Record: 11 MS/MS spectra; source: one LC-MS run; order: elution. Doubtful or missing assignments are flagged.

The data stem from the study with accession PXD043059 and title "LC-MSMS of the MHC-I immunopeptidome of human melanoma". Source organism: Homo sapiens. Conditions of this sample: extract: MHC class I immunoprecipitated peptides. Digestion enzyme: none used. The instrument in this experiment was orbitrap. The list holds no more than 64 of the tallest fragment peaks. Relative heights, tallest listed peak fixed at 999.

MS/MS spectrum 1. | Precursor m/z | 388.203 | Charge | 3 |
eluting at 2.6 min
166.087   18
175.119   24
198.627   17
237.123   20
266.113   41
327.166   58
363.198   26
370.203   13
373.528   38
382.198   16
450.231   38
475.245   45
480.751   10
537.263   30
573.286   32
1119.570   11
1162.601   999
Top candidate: (pyro)-QRRTTSSSTR (0.90)
Modified residues: cyclisation to pyroglutamate on the N-terminus | Formula: C44H79N19O18 | Monoisotopic mass: 1161.5850 Da | Residues the ladder does not order: Q1-T5, S8-T9
Annotated peaks: {"175.119": "y1", "363.198": "y3", "382.198": "precursor-18(3+)", "450.231": "y4", "537.263": "y5"}

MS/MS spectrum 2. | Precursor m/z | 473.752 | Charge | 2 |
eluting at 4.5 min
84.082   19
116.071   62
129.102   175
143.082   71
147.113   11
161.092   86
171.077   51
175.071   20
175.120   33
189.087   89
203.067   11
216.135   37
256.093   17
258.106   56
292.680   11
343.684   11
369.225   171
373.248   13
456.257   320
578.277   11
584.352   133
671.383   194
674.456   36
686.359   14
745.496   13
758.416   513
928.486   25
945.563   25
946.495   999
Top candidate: STSSKSPPR (0.99)
Modified residues: none | Formula: C38H67N13O15 | Monoisotopic mass: 945.4880 Da | Residues the ladder does not order: S1-T2
Annotated peaks: {"84.082": "imm K-17", "161.092": "a2", "171.077": "b2-18", "175.071": "int. SS", "175.120": "y1", "189.087": "b2", "216.135": "int. SK", "258.106": "b3-18", "292.680": "y5(2+)", "369.225": "y3", "456.257": "y4", "578.277": "b6", "584.352": "y5", "671.383": "y6", "758.416": "y7", "946.495": "precursor"}

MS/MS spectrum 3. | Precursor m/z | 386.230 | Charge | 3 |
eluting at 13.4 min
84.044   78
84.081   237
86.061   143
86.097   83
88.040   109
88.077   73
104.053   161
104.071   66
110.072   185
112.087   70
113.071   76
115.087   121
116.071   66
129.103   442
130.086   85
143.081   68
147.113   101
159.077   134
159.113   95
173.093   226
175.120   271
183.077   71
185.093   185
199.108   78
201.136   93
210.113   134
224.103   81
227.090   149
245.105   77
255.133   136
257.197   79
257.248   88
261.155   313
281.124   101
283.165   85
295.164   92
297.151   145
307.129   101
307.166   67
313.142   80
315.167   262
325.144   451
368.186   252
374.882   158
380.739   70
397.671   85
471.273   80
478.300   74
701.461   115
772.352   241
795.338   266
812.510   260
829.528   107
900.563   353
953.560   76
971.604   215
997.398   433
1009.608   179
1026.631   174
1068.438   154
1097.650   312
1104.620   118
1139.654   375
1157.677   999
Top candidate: NAAAQNAIKKK (0.90)
Modified residues: none | Formula: C49H89N17O15 | Monoisotopic mass: 1155.6724 Da | Residues the ladder does not order: N1-A2, N6-K10
Annotated peaks: {"84.044": "imm Q-17", "84.081": "imm K-17", "86.097": "imm L/I", "129.103": "y1-18", "130.086": "y1-17", "147.113": "y1", "257.197": "y2-18", "701.461": "y6", "812.510": "y7-17", "829.528": "y7", "900.563": "y8", "971.604": "y9"}

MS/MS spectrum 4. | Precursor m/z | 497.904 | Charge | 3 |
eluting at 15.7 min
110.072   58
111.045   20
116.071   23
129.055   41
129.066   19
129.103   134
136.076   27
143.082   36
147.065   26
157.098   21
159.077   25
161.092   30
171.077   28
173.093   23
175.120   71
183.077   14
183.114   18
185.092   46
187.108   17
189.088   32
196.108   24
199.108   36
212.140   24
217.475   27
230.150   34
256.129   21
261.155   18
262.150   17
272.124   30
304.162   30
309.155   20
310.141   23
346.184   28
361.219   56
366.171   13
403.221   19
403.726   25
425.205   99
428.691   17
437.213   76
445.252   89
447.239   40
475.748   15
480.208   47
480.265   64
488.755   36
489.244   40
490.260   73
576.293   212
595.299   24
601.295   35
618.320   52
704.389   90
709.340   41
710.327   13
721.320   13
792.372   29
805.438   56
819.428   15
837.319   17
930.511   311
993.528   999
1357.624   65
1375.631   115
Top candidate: EAARANNM(ox)QEVSR (0.90)
Modified residues: oxidation on M8 | Formula: C57H98N22O23S | Monoisotopic mass: 1490.6896 Da | Residues the ladder does not order: E1-A3, R4-M8
Annotated peaks: {"173.093": "a2", "175.120": "y1", "183.077": "b2-18", "262.150": "y2", "272.124": "b3", "361.219": "y3", "428.691": "b8-18(2+)", "490.260": "y4", "595.299": "b6-18", "601.295": "y5-17", "618.320": "y5", "709.340": "b7-18", "710.327": "b7-17"}

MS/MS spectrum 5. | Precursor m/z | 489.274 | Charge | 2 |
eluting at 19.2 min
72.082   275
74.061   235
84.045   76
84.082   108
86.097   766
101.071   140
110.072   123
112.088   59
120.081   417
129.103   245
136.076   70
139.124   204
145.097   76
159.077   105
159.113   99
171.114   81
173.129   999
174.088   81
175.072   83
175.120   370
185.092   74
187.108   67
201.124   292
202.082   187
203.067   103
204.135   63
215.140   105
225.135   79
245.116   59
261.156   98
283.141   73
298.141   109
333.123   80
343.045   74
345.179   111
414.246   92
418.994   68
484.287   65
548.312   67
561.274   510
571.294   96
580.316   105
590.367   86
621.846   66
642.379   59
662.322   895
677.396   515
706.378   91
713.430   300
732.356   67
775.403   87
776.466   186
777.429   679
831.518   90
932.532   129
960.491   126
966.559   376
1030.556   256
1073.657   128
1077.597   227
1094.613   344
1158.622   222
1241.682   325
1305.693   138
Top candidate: TVANM(ox)IKGK (0.70); or something else (0.30)
Annotated peaks: {"72.082": "imm V", "74.061": "a1", "84.082": "imm K-17", "86.097": "imm L/I", "129.103": "y1-18", "173.129": "a2", "187.108": "y2-17", "201.124": "b2", "204.135": "y2", "333.123": "int. ANM(ox)", "706.378": "y6", "713.430": "y7-64", "777.429": "y7"}

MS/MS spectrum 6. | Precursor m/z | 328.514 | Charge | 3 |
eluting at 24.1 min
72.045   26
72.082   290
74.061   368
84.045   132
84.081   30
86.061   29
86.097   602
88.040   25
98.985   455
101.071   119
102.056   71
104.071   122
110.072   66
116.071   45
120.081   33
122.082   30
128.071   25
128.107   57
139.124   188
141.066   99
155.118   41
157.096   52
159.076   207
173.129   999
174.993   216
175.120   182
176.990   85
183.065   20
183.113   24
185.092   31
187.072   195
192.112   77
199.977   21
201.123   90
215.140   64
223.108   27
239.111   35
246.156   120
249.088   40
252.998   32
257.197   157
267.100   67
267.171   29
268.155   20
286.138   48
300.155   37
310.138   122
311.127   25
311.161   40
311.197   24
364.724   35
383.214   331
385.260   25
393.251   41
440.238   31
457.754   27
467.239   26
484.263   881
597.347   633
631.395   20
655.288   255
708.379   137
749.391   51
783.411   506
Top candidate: TVGEITHAR (0.99)
Modified residues: none | Formula: C41H70N14O14 | Monoisotopic mass: 982.5196 Da | Residues the ladder does not order: T1-V2, G3-E4
Annotated peaks: {"72.082": "imm V", "74.061": "a1", "84.045": "imm E-18", "86.097": "imm L/I", "102.056": "imm E", "110.072": "imm H", "157.096": "int. VG", "159.076": "int. GE-28", "173.129": "a2", "175.120": "y1", "183.113": "b2-18", "187.072": "int. GE", "192.112": "y3(2+)", "201.123": "b2", "215.140": "int. IT", "246.156": "y2", "286.138": "int. VGE", "300.155": "int. GEI", "383.214": "y3", "467.239": "y4-17", "484.263": "y4", "597.347": "y5", "708.379": "y6-18", "783.411": "y7"}

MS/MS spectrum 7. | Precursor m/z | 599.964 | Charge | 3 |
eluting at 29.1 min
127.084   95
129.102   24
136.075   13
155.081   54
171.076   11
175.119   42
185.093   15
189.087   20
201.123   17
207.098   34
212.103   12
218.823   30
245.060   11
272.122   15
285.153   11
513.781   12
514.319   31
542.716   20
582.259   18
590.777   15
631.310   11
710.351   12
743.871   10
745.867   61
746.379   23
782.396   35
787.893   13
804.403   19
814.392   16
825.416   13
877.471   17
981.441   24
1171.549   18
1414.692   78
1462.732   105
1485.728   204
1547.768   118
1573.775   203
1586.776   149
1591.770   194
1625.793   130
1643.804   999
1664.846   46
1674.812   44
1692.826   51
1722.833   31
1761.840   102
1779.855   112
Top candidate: GPGTASRPSSSRSYVTTS (0.90)
Modified residues: none | Formula: C73H120N24O29 | Monoisotopic mass: 1796.8653 Da | Residues the ladder does not order: G1-P2, S6-R7, P8-V15
Annotated peaks: {"136.075": "imm Y", "155.081": "b2", "185.093": "int. PS", "189.087": "y2-18", "201.123": "int. VT", "207.098": "y2", "212.103": "b3", "272.122": "int. PSS", "745.867": "b15(2+)", "1171.549": "y11", "1414.692": "y13", "1485.728": "y14", "1573.775": "b16-18", "1586.776": "y15", "1591.770": "b16", "1625.793": "y16-18", "1643.804": "y16", "1674.812": "b17-18", "1692.826": "b17", "1722.833": "y17-18"}

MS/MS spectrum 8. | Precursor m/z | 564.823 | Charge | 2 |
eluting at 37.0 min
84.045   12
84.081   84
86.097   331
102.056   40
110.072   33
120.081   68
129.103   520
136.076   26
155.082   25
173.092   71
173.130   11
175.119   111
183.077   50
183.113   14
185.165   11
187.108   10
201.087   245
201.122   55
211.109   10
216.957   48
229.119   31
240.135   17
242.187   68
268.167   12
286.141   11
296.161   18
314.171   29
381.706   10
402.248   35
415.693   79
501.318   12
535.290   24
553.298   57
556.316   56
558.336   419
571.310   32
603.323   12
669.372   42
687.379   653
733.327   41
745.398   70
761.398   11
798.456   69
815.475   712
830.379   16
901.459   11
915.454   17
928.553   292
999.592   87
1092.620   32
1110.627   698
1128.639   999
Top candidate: EAIKEGVNIR (0.99)
Modified residues: none | Formula: C48H85N15O16 | Monoisotopic mass: 1127.6299 Da | Residues the ladder does not order: N8-I9
Annotated peaks: {"84.045": "imm E-18", "84.081": "imm K-17", "86.097": "imm L/I", "102.056": "a1", "173.092": "a2", "175.119": "y1", "183.077": "b2-18", "201.087": "b2", "242.187": "int. IK", "286.141": "int. EGV", "296.161": "b3-18", "314.171": "b3", "402.248": "y3", "501.318": "y4", "553.298": "b5-18", "556.316": "precursor-17(2+)", "558.336": "y5", "571.310": "b5", "669.372": "y6-18", "687.379": "y6", "798.456": "y7-17", "815.475": "y7", "928.553": "y8", "999.592": "y9", "1128.639": "precursor"}

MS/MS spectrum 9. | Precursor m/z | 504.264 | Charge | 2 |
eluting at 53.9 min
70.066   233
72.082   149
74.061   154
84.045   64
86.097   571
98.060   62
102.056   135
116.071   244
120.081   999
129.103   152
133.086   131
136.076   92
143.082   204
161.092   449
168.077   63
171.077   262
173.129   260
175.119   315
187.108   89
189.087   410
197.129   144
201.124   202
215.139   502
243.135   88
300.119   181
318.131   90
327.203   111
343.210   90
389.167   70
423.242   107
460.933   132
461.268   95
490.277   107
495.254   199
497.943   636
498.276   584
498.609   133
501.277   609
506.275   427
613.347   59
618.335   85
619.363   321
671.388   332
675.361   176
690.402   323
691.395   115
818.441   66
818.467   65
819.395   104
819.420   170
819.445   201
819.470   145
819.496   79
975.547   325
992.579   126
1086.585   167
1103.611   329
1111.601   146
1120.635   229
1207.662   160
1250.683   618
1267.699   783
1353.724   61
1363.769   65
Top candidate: STEAISIMR (0.99)
Modified residues: none | Formula: C41H74N12O15S | Monoisotopic mass: 1006.5117 Da | Residues the ladder does not order: S1-T2, S6-M8
Annotated peaks: {"74.061": "imm T", "84.045": "imm E-18", "86.097": "imm L/I", "102.056": "imm E", "161.092": "a2", "171.077": "b2-18", "175.119": "y1", "189.087": "b2", "300.119": "b3-18", "318.131": "b3", "389.167": "b4", "495.254": "precursor-18(2+)", "506.275": "y4", "619.363": "y5", "690.402": "y6", "819.445": "y7"}

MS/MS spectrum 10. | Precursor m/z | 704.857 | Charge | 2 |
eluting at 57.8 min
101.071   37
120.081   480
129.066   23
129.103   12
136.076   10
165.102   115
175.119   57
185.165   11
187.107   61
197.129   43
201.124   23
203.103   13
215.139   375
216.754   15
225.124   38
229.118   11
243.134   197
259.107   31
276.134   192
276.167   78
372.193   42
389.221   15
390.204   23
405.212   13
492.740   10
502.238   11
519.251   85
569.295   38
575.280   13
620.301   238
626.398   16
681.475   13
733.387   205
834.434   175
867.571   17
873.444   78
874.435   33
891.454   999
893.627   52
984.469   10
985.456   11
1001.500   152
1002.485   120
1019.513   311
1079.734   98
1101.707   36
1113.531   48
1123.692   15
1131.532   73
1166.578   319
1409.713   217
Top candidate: EIFQGTLTNETR (0.99)
Modified residues: none | Formula: C60H97N17O22 | Monoisotopic mass: 1407.6994 Da | Residues the ladder does not order: E1-I2
Annotated peaks: {"101.071": "imm Q", "120.081": "imm F", "175.119": "y1", "215.139": "a2", "225.124": "b2-18", "243.134": "b2", "276.134": "int. FQ", "276.167": "y2", "372.193": "b3-18", "389.221": "int. IFQ", "390.204": "b3", "405.212": "y3", "519.251": "y4", "575.280": "b5", "620.301": "y5", "733.387": "y6", "834.434": "y7", "873.444": "b8-17", "874.435": "y8-17", "891.454": "y8", "1001.500": "y9-18", "1002.485": "y9-17", "1019.513": "y9", "1166.578": "y10"}

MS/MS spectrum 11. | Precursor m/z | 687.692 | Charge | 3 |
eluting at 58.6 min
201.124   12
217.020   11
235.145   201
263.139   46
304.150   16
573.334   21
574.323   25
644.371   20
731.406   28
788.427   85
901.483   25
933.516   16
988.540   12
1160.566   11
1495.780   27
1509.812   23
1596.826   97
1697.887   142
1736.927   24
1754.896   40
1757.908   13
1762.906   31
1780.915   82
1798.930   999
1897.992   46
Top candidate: YVTTSTRTYSLGSALRPST (0.99)
Modified residues: none | Formula: C89H145N25O31 | Monoisotopic mass: 2060.0538 Da | Residues the ladder does not order: T6-Y9, L15-R16, P17-T19
Annotated peaks: {"201.124": "int. VT", "235.145": "a2", "263.139": "b2", "304.150": "y3", "573.334": "y5", "644.371": "y6", "731.406": "y7", "788.427": "y8", "988.540": "y10", "1160.566": "b10", "1509.812": "y14", "1596.826": "y15", "1697.887": "y16", "1757.908": "b16", "1780.915": "y17-18", "1798.930": "y17", "1897.992": "y18"}